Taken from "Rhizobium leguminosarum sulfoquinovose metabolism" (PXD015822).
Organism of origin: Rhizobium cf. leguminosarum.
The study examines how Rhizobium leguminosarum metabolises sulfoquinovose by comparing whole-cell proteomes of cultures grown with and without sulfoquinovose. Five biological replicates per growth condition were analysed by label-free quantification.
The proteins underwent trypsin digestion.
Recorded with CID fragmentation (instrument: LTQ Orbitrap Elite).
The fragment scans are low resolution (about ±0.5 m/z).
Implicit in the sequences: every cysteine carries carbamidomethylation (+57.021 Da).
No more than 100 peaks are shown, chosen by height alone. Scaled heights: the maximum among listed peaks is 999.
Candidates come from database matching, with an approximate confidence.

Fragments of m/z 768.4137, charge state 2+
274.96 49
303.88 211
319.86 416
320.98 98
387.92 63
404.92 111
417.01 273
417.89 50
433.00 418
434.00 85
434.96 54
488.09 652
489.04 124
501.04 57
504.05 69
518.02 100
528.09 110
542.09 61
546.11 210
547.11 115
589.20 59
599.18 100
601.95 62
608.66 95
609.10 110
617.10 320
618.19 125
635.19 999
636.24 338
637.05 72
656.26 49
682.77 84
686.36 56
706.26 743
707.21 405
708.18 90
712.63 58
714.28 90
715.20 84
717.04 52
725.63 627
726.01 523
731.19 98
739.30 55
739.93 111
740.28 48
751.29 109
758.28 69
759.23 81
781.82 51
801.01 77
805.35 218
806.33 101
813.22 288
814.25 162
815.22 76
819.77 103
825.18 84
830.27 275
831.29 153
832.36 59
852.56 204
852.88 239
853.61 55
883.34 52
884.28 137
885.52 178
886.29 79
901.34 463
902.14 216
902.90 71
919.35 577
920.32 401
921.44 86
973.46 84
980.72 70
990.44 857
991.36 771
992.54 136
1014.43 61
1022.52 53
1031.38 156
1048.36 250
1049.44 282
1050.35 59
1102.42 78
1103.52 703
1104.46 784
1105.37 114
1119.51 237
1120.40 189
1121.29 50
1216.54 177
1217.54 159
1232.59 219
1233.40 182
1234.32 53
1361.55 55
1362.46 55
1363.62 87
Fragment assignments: 303.88 is y2 +ER | 417.01 is y3 +L | 488.09 is y4 +A | 635.19 is y5 +F | 706.26 is y6 +A | 805.35 is y7 +V | 919.35 is y8 +N | 990.44 is y9 +A | 1103.52 is y10 +L | 1216.54 is y11 +I | 608.66 is y11^2 | 1363.62 is y12 +F | 319.86 is b3 +DGF | 433.00 is b4 +I | 546.11 is b5 +L | 617.10 is b6 +A | 731.19 is b7 +N | 830.27 is b8 +V | 901.34 is b9 +A | 1048.36 is b10 +F | 1119.51 is b11 +A | 1232.59 is b12 +L | 1361.55 is b13 +E | 528.09 is b5-H2O | 599.18 is b6-H2O | 714.28 is b7-NH3 | 813.22 is b8-NH3 | 883.34 is b9-H2O | 884.28 is b9-NH3 | 1031.38 is b10-NH3 | 1102.42 is b11-NH3 | 589.20 is a6 | 759.23 is p-H2O^2 | 417.89 is y3 isotope | 434.00 is b4 isotope | 489.04 is y4 isotope | 636.24 is y5 isotope | 707.21 is y6 isotope | 806.33 is y7 isotope | 814.25 is b8-NH3 isotope | 831.29 is b8 isotope | 920.32 is y8 isotope | 1120.40 is b11 isotope | 1217.54 is y11 isotope | 1233.40 is b12 isotope | 1362.46 is b13 isotope
Call: DGFILANVAFALER - 0.99
Mods: none | Molecular formula: C71H110N18O20 | Calculated monoisotopic mass: 1534.8144 Da | Error: -1.0 ppm | Backbone bonds with an ion: 12 of 13 | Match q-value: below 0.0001 | Neutral mass: 1534.813 Da | Order not shown by the fragments: D1-G2